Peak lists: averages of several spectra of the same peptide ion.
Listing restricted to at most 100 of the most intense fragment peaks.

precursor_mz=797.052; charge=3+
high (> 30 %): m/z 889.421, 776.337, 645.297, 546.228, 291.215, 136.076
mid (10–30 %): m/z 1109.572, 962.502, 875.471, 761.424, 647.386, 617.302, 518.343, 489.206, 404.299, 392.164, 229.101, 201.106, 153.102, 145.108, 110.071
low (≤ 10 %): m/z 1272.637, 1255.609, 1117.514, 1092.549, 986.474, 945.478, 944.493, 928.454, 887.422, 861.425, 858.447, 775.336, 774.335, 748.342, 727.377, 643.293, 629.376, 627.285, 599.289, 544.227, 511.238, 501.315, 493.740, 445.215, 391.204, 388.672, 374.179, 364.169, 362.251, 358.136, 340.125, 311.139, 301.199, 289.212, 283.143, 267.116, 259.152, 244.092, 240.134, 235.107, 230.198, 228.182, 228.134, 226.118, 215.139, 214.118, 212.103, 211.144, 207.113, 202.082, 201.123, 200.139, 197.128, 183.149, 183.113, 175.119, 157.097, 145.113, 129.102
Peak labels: 291.22 (y1), 404.30 (y2), 518.34 (y3), 647.39 (y4), 761.42 (y5), 875.47 (y6), 962.50 (y7), 1109.57 (y8), 1272.64 (y9), 259.15 (b1), 374.18 (b2), 489.21 (b3), 546.23 (b4), 645.30 (b5), 776.34 (b6), 889.42 (b7), 986.47 (b8), 1117.51 (b9), 501.32 (y3-NH3), 629.38 (y4-H2O), 858.45 (y6-NH3), 944.49 (y7-H2O), 945.48 (y7-NH3), 1092.55 (y8-NH3), 1255.61 (y9-NH3), 627.29 (b5-H2O), 617.30 (a5), 748.34 (a6), 861.43 (a7), 129.10 (internal-GV-CO), 157.10 (internal-GV), 183.15 (internal-LP-CO), 200.14 (internal-NI-CO), 201.11 (internal-PM-CO), 202.08 (internal-SN), 207.11 (internal-FS-CO), 211.14 (internal-LP), 228.13 (internal-NI), 229.10 (internal-PM), 235.11 (internal-FS), 244.09 (internal-NE), 283.14 (internal-YF-CO), 311.14 (internal-YF), 340.13 (internal-NNE-H2O), 358.14 (internal-NNE), 392.16 (internal-PMY), 136.08 (Imm-Y), 145.11 (whole tag)
Putative IDs: {"[iTRAQ4plex]-NDDGVMLPMYFSNNENIK[iTRAQ4plex]": 0.99}
Formula: C98[13C]6H161N25[15N]2O33S2; Explained intensity: 84%; Order taken from the database: none

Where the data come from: Origin (species): Plasmodium falciparum. Fragment ions were generated by HCD.